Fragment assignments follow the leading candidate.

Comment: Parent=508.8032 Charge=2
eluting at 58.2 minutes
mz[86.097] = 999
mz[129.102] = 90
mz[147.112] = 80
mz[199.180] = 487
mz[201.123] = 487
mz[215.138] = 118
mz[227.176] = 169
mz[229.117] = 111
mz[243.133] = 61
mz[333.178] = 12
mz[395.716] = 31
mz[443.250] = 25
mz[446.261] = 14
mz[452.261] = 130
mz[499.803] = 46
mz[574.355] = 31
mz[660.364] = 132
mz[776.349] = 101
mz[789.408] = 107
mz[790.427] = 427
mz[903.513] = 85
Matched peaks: imm(L/I) = 86.10; y1-H2O = 129.10; y1 = 147.11; a2 = 199.18; internal LT = 215.14; b2 = 227.18; y3 = 333.18; y7++ = 395.72; b4 = 443.25; y4 = 446.26; y8++ = 452.26; precursor-H2O++ = 499.80; y5 = 574.36; y7 = 790.43; y8 = 903.51
Putative IDs:
  ILTDKIGEK: firm
PTMs: none | Bonds covered: 6 of 8 | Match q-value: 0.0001 | Source protein: Enolase (eno, Q88MF9) | Residues: 302-310 | Taxon: Pseudomonas putida | Precursor neutral mass: 1015.592 Da | Residues the ladder does not order: T3-D4, G7-E8

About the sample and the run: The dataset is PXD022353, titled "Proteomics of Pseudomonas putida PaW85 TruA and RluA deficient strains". Taxon: Pseudomonas putida KT2440. Conditions of this sample: strain: PaW85 (KT2440 isogenic); material: whole cells; genotype: truA deletion; medium: M9 glucose + casamino acids; time: mid-log phase. Digestion enzyme: trypsin. Instrument: LTQ Orbitrap XL.